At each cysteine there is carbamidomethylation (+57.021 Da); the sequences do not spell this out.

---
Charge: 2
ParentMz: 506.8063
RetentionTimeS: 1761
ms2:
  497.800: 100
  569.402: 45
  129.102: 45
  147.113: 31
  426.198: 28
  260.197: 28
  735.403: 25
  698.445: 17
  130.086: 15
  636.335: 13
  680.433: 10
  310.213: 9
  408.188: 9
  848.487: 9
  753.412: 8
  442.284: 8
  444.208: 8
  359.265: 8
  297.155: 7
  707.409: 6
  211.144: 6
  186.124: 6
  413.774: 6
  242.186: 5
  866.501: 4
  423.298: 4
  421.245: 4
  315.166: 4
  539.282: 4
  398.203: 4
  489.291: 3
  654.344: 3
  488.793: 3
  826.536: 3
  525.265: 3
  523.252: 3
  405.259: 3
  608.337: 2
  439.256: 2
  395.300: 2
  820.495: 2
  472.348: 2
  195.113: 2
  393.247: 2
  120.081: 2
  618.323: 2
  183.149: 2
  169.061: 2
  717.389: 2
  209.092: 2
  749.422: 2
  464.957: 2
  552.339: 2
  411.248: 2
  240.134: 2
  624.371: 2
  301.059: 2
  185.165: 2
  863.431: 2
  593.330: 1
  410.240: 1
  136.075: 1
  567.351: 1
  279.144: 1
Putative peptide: EGKEPLVLK [0.99]
Calculated mass: 1011.5964 Da
Precursor error: +1.6 ppm
Explained intensity: 86%
Bonds covered: 8 of 8
Protein: Dual specificity protein phosphatase 10 (DUSP10, Q9Y6W6)
Neutral mass: 1011.598 Da
Order not fixed by the main ion series: none
Assigned peaks: 129.102 [y1-H2O], 130.086 [y1-NH3], 147.113 [y1], 169.061 [b2-H2O], 183.149 [internal-PL-CO], 186.124 [internal-GK], 211.144 [internal-PL], 242.186 [y2-H2O], 260.197 [y2], 297.155 [b3-H2O], 310.213 [internal-PLV], 315.166 [b3], 359.265 [y3], 405.259 [y7-NH3(2+)], 413.774 [y7(2+)], 423.298 [internal-PLVL], 426.198 [b4-H2O], 439.256 [internal-EPLV], 442.284 [y8(2+)], 444.208 [b4], 472.348 [y4], 497.800 [p-H2O(2+)], 523.252 [b5-H2O], 569.402 [y5], 636.335 [b6-H2O], 654.344 [b6], 680.433 [y6-H2O], 698.445 [y6], 735.403 [b7-H2O], 753.412 [b7], 826.536 [y7], 848.487 [b8-H2O], 866.501 [b8]

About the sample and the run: Organism: Homo sapiens. Digestion: trypsin. Peptides were fragmented with HCD.